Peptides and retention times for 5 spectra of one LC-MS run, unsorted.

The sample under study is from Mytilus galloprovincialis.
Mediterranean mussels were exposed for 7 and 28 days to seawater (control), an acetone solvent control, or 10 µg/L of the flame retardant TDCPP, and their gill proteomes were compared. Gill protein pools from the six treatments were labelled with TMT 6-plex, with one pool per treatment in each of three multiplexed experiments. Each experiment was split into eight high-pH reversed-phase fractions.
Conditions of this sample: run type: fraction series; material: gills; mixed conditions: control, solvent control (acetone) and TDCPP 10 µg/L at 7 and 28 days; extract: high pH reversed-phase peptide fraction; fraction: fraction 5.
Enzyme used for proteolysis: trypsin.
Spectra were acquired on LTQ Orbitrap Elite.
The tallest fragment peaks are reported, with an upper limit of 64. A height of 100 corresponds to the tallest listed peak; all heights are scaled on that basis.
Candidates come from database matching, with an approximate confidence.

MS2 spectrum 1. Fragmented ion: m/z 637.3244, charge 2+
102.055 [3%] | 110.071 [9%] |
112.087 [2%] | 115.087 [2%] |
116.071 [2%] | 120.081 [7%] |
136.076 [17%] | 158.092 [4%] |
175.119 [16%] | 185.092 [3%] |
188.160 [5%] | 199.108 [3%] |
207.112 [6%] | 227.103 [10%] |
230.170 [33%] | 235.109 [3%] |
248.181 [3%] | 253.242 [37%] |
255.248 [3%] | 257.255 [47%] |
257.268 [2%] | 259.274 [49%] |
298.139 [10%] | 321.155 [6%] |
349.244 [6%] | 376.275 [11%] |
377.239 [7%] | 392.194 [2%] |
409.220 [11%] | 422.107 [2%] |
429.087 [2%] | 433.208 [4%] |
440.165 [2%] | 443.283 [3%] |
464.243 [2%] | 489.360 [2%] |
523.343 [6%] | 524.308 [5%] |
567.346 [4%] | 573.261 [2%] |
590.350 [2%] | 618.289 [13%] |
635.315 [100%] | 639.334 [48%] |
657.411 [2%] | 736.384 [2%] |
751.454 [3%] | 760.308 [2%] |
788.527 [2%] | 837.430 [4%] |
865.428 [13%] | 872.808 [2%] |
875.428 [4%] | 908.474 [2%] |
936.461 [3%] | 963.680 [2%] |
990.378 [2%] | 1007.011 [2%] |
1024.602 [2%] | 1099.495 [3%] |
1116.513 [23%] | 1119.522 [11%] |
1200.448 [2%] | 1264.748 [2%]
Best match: (tmt)-FFDPEAYR (confidence 0.99)
Peak assignments:
102.055 [3%] = imm. E | 110.071 [9%] = unassigned |
112.087 [2%] = imm. R-17 | 115.087 [2%] = unassigned |
116.071 [2%] = unassigned | 120.081 [7%] = imm. F |
136.076 [17%] = imm. Y | 158.092 [4%] = y1-17 |
175.119 [16%] = y1 | 185.092 [3%] = unassigned |
188.160 [5%] = unassigned | 199.108 [3%] = int. PE-28 |
207.112 [6%] = int. AY-28 | 227.103 [10%] = int. PE |
230.170 [33%] = cleaved tag | 235.109 [3%] = int. AY |
248.181 [3%] = unassigned | 253.242 [37%] = unassigned |
255.248 [3%] = unassigned | 257.255 [47%] = unassigned |
257.268 [2%] = unassigned | 259.274 [49%] = unassigned |
298.139 [10%] = int. PEA | 321.155 [6%] = y2-17 |
349.244 [6%] = a1 | 376.275 [11%] = unassigned |
377.239 [7%] = b1 | 392.194 [2%] = y3-17 |
409.220 [11%] = y3 | 422.107 [2%] = unassigned |
429.087 [2%] = unassigned | 433.208 [4%] = unassigned |
440.165 [2%] = unassigned | 443.283 [3%] = unassigned |
464.243 [2%] = unassigned | 489.360 [2%] = unassigned |
523.343 [6%] = unassigned | 524.308 [5%] = b2 |
567.346 [4%] = unassigned | 573.261 [2%] = unassigned |
590.350 [2%] = unassigned | 618.289 [13%] = y5-17 |
635.315 [100%] = y5 | 639.334 [48%] = b3 |
657.411 [2%] = unassigned | 736.384 [2%] = b4 |
751.454 [3%] = unassigned | 760.308 [2%] = unassigned |
788.527 [2%] = unassigned | 837.430 [4%] = a5 |
865.428 [13%] = b5 | 872.808 [2%] = unassigned |
875.428 [4%] = unassigned | 908.474 [2%] = a6 |
936.461 [3%] = b6 | 963.680 [2%] = unassigned |
990.378 [2%] = unassigned | 1007.011 [2%] = unassigned |
1024.602 [2%] = unassigned | 1099.495 [3%] = unassigned |
1116.513 [23%] = unassigned | 1119.522 [11%] = unassigned |
1200.448 [2%] = unassigned | 1264.748 [2%] = unassigned
Recorded at 138.9 min

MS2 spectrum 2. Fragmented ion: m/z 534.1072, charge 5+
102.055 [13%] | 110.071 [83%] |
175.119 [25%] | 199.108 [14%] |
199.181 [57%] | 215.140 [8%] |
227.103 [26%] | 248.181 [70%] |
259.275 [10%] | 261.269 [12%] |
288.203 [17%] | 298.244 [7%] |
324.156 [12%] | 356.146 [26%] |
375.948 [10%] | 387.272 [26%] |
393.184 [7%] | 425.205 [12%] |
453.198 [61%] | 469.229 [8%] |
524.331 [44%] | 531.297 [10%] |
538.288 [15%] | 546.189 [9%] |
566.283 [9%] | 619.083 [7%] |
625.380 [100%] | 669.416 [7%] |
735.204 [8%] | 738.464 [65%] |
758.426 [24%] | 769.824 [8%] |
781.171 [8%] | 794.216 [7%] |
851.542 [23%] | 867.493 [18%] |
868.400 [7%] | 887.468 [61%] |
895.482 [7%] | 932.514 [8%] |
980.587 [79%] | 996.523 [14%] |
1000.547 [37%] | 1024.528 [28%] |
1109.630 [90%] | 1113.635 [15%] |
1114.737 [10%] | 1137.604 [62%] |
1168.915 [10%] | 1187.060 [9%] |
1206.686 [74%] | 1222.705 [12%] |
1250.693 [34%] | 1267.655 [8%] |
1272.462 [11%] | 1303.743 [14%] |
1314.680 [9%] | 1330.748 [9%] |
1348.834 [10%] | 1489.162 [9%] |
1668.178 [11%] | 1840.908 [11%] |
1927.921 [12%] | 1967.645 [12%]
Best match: (tmt)-LLENLSVDHLPPEEIITHVLR (confidence 0.99)
Peak assignments:
102.055 [13%] = imm. E | 110.071 [83%] = imm. H |
175.119 [25%] = y1 | 199.108 [14%] = int. PE-28 |
199.181 [57%] = unassigned | 215.140 [8%] = int. IT |
227.103 [26%] = int. PE | 248.181 [70%] = unassigned |
259.275 [10%] = unassigned | 261.269 [12%] = unassigned |
288.203 [17%] = y2 | 298.244 [7%] = unassigned |
324.156 [12%] = int. PPE | 356.146 [26%] = int. PEE |
375.948 [10%] = unassigned | 387.272 [26%] = y3 |
393.184 [7%] = unassigned | 425.205 [12%] = unassigned |
453.198 [61%] = int. PPEE | 469.229 [8%] = int. PEEI |
524.331 [44%] = y4 | 531.297 [10%] = unassigned |
538.288 [15%] = unassigned | 546.189 [9%] = unassigned |
566.283 [9%] = int. PPEEI | 619.083 [7%] = unassigned |
625.380 [100%] = y5 | 669.416 [7%] = unassigned |
735.204 [8%] = unassigned | 738.464 [65%] = y6 |
758.426 [24%] = unassigned | 769.824 [8%] = unassigned |
781.171 [8%] = unassigned | 794.216 [7%] = unassigned |
851.542 [23%] = y7 | 867.493 [18%] = unassigned |
868.400 [7%] = unassigned | 887.468 [61%] = unassigned |
895.482 [7%] = unassigned | 932.514 [8%] = unassigned |
980.587 [79%] = y8 | 996.523 [14%] = unassigned |
1000.547 [37%] = unassigned | 1024.528 [28%] = unassigned |
1109.630 [90%] = y9 | 1113.635 [15%] = b8 |
1114.737 [10%] = unassigned | 1137.604 [62%] = unassigned |
1168.915 [10%] = unassigned | 1187.060 [9%] = unassigned |
1206.686 [74%] = y10 | 1222.705 [12%] = a9 |
1250.693 [34%] = b9 | 1267.655 [8%] = unassigned |
1272.462 [11%] = unassigned | 1303.743 [14%] = y11 |
1314.680 [9%] = unassigned | 1330.748 [9%] = unassigned |
1348.834 [10%] = unassigned | 1489.162 [9%] = unassigned |
1668.178 [11%] = unassigned | 1840.908 [11%] = unassigned |
1927.921 [12%] = unassigned | 1967.645 [12%] = unassigned
Recorded at 158.1 min

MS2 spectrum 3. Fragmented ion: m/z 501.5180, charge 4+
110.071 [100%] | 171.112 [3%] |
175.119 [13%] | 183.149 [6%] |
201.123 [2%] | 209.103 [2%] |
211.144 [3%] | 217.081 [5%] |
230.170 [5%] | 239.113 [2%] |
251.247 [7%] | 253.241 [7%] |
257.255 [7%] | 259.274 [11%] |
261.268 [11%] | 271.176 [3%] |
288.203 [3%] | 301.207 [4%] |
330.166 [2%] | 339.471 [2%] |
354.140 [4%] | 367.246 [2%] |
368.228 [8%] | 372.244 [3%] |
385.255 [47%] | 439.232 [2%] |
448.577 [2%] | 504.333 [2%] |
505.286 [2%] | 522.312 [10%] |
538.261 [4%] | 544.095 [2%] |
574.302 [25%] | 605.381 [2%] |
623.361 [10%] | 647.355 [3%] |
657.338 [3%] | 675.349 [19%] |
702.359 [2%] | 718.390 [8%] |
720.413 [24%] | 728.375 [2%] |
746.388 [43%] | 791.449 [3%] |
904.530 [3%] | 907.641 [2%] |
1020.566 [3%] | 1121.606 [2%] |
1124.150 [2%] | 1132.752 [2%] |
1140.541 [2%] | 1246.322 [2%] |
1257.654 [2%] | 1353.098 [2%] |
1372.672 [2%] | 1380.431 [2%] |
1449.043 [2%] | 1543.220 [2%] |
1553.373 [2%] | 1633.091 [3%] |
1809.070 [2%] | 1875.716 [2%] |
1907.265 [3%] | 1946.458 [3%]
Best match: (tmt)-AASDTAHTDLAPTHPIR (confidence 0.99)
Peak assignments:
110.071 [100%] = imm. H | 171.112 [3%] = unassigned |
175.119 [13%] = y1 | 183.149 [6%] = int. PI-28 |
201.123 [2%] = unassigned | 209.103 [2%] = int. AH |
211.144 [3%] = int. PI | 217.081 [5%] = int. DT |
230.170 [5%] = cleaved tag | 239.113 [2%] = int. HT |
251.247 [7%] = unassigned | 253.241 [7%] = unassigned |
257.255 [7%] = unassigned | 259.274 [11%] = unassigned |
261.268 [11%] = unassigned | 271.176 [3%] = y2-17 |
288.203 [3%] = y2 | 301.207 [4%] = b1 |
330.166 [2%] = int. TDL | 339.471 [2%] = unassigned |
354.140 [4%] = int. HTD | 367.246 [2%] = y3-18 |
368.228 [8%] = y3-17 | 372.244 [3%] = b2 |
385.255 [47%] = y3 | 439.232 [2%] = unassigned |
448.577 [2%] = unassigned | 504.333 [2%] = unassigned |
505.286 [2%] = y4-17 | 522.312 [10%] = y4 |
538.261 [4%] = unassigned | 544.095 [2%] = unassigned |
574.302 [25%] = b4 | 605.381 [2%] = unassigned |
623.361 [10%] = y5 | 647.355 [3%] = a5 |
657.338 [3%] = b5-18 | 675.349 [19%] = b5 |
702.359 [2%] = unassigned | 718.390 [8%] = a6 |
720.413 [24%] = y6 | 728.375 [2%] = b6-18 |
746.388 [43%] = b6 | 791.449 [3%] = y7 |
904.530 [3%] = y8 | 907.641 [2%] = unassigned |
1020.566 [3%] = unassigned | 1121.606 [2%] = unassigned |
1124.150 [2%] = unassigned | 1132.752 [2%] = unassigned |
1140.541 [2%] = unassigned | 1246.322 [2%] = unassigned |
1257.654 [2%] = unassigned | 1353.098 [2%] = unassigned |
1372.672 [2%] = unassigned | 1380.431 [2%] = unassigned |
1449.043 [2%] = unassigned | 1543.220 [2%] = unassigned |
1553.373 [2%] = unassigned | 1633.091 [3%] = unassigned |
1809.070 [2%] = unassigned | 1875.716 [2%] = unassigned |
1907.265 [3%] = unassigned | 1946.458 [3%] = unassigned
Recorded at 55.1 min

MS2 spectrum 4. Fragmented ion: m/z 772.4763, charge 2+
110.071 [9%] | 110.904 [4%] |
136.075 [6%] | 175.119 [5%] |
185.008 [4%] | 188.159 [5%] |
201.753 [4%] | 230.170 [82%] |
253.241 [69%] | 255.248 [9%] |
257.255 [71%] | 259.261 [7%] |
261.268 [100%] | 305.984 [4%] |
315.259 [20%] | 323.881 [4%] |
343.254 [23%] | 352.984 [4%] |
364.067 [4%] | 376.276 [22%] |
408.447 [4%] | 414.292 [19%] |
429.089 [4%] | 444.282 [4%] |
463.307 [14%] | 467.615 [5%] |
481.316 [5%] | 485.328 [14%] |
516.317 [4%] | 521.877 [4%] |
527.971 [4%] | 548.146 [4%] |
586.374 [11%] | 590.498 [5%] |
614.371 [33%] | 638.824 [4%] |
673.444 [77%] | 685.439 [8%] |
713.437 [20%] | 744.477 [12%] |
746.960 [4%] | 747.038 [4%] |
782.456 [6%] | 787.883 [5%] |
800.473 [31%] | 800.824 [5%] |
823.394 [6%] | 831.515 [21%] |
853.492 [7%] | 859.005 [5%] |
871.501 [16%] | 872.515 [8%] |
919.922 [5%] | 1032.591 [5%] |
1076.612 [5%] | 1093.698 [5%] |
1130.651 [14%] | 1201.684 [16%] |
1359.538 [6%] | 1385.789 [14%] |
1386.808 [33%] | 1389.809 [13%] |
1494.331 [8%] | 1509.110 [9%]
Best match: (tmt)-IAAEVSAPLSK(tmt) (confidence 0.99)
Peak assignments:
110.071 [9%] = unassigned | 110.904 [4%] = unassigned |
136.075 [6%] = unassigned | 175.119 [5%] = unassigned |
185.008 [4%] = unassigned | 188.159 [5%] = unassigned |
201.753 [4%] = unassigned | 230.170 [82%] = cleaved tag |
253.241 [69%] = unassigned | 255.248 [9%] = unassigned |
257.255 [71%] = unassigned | 259.261 [7%] = unassigned |
261.268 [100%] = unassigned | 305.984 [4%] = unassigned |
315.259 [20%] = a1 | 323.881 [4%] = unassigned |
343.254 [23%] = b1 | 352.984 [4%] = unassigned |
364.067 [4%] = unassigned | 376.276 [22%] = y1 |
408.447 [4%] = unassigned | 414.292 [19%] = b2 |
429.089 [4%] = unassigned | 444.282 [4%] = unassigned |
463.307 [14%] = y2 | 467.615 [5%] = unassigned |
481.316 [5%] = unassigned | 485.328 [14%] = b3 |
516.317 [4%] = unassigned | 521.877 [4%] = unassigned |
527.971 [4%] = unassigned | 548.146 [4%] = unassigned |
586.374 [11%] = a4 | 590.498 [5%] = unassigned |
614.371 [33%] = b4 | 638.824 [4%] = unassigned |
673.444 [77%] = y4 | 685.439 [8%] = a5 |
713.437 [20%] = b5 | 744.477 [12%] = y5 |
746.960 [4%] = unassigned | 747.038 [4%] = unassigned |
782.456 [6%] = b6-18 | 787.883 [5%] = unassigned |
800.473 [31%] = b6 | 800.824 [5%] = unassigned |
823.394 [6%] = unassigned | 831.515 [21%] = y6 |
853.492 [7%] = b7-18 | 859.005 [5%] = unassigned |
871.501 [16%] = b7 | 872.515 [8%] = unassigned |
919.922 [5%] = unassigned | 1032.591 [5%] = unassigned |
1076.612 [5%] = unassigned | 1093.698 [5%] = unassigned |
1130.651 [14%] = y9 | 1201.684 [16%] = y10 |
1359.538 [6%] = unassigned | 1385.789 [14%] = unassigned |
1386.808 [33%] = unassigned | 1389.809 [13%] = unassigned |
1494.331 [8%] = unassigned | 1509.110 [9%] = unassigned
Recorded at 123.6 min

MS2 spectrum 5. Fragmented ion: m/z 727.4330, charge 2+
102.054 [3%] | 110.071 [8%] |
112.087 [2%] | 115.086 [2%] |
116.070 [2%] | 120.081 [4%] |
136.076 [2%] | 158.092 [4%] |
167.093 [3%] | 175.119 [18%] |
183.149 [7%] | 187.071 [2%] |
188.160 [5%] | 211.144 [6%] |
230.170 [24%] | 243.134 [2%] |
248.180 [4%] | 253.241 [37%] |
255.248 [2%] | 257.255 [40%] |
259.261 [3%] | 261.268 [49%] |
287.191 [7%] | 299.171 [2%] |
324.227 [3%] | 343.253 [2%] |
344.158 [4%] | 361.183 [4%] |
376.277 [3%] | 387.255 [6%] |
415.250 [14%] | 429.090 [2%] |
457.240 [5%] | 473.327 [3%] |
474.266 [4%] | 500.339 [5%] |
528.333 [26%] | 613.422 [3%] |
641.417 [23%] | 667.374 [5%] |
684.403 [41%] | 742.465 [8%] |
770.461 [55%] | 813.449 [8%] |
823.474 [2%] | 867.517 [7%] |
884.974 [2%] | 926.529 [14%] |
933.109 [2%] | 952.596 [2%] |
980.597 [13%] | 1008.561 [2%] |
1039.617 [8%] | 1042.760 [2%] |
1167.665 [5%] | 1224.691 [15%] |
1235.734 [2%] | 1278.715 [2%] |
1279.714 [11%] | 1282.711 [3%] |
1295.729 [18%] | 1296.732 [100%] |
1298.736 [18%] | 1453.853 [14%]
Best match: (tmt)-GQLLEPILGER (confidence 0.99)
Peak assignments:
102.054 [3%] = imm. E | 110.071 [8%] = unassigned |
112.087 [2%] = imm. R-17 | 115.086 [2%] = unassigned |
116.070 [2%] = unassigned | 120.081 [4%] = unassigned |
136.076 [2%] = unassigned | 158.092 [4%] = y1-17 |
167.093 [3%] = unassigned | 175.119 [18%] = y1 |
183.149 [7%] = unassigned | 187.071 [2%] = unassigned |
188.160 [5%] = unassigned | 211.144 [6%] = unassigned |
230.170 [24%] = cleaved tag | 243.134 [2%] = unassigned |
248.180 [4%] = unassigned | 253.241 [37%] = unassigned |
255.248 [2%] = unassigned | 257.255 [40%] = unassigned |
259.261 [3%] = unassigned | 261.268 [49%] = unassigned |
287.191 [7%] = b1 | 299.171 [2%] = unassigned |
324.227 [3%] = int. PIL | 343.253 [2%] = unassigned |
344.158 [4%] = y3-17 | 361.183 [4%] = y3 |
376.277 [3%] = unassigned | 387.255 [6%] = a2 |
415.250 [14%] = b2 | 429.090 [2%] = unassigned |
457.240 [5%] = y4-17 | 473.327 [3%] = unassigned |
474.266 [4%] = y4 | 500.339 [5%] = a3 |
528.333 [26%] = b3 | 613.422 [3%] = a4 |
641.417 [23%] = b4 | 667.374 [5%] = y6-17 |
684.403 [41%] = y6 | 742.465 [8%] = a5 |
770.461 [55%] = b5 | 813.449 [8%] = y7 |
823.474 [2%] = unassigned | 867.517 [7%] = b6 |
884.974 [2%] = unassigned | 926.529 [14%] = y8 |
933.109 [2%] = unassigned | 952.596 [2%] = a7 |
980.597 [13%] = b7 | 1008.561 [2%] = unassigned |
1039.617 [8%] = y9 | 1042.760 [2%] = unassigned |
1167.665 [5%] = y10 | 1224.691 [15%] = unassigned |
1235.734 [2%] = unassigned | 1278.715 [2%] = unassigned |
1279.714 [11%] = unassigned | 1282.711 [3%] = unassigned |
1295.729 [18%] = unassigned | 1296.732 [100%] = unassigned |
1298.736 [18%] = unassigned | 1453.853 [14%] = parent
Recorded at 145.5 min